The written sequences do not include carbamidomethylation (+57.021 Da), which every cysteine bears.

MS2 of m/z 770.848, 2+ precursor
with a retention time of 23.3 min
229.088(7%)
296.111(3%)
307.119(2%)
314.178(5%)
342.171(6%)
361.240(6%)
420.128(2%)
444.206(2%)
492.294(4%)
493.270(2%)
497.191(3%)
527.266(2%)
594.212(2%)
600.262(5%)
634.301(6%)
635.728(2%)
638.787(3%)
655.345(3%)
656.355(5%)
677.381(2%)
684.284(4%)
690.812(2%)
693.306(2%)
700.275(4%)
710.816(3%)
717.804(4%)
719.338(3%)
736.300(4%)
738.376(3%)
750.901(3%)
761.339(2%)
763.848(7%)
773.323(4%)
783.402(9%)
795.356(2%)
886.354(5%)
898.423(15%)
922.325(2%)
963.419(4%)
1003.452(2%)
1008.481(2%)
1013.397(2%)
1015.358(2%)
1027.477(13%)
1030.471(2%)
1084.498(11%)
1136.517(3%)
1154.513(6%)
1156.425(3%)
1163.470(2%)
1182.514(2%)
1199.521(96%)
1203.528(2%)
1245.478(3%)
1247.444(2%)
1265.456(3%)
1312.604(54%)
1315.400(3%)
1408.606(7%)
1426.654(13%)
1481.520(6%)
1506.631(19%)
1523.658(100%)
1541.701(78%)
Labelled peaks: 361.24 y3 +TIK; 492.29 y4 +M; 655.35 y5 +Y; 783.40 y6 +Q; 898.42 y7 +D; 1027.48 y8 +E; 1084.50 y9 +G; 1199.52 y10 +N[Deamidated]; 600.26 y10^2; 1312.60 y11 +I; 1426.65 y12 +N; 342.17 b3 +NNI; 886.35 b8; 1182.51 y10-NH3; 497.19 b5-NH3; 314.18 a3
Possible peptides:
1. NNIN[Deamidated]GEDQYMTIK: 0.99
PTMs: deamidation on N4; Molecular formula: C64H101N17O25S; Monoisotopic mass: 1539.6875 Da; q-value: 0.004; Protein match: Eukaryotic translation initiation factor 3 subunit D (PDIGIT_LOCUS5193, A0A9W4UB76); Position in protein: 464-476; Observed mass: 1539.681 Da

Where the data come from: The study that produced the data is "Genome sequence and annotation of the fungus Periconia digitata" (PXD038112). This one is from Periconia digitata. Sample details: strain: Y3 (CNCM I-4278); material: mycelium. Proteolytic enzyme: trypsin. Mass spectrometer: timsTOF Pro.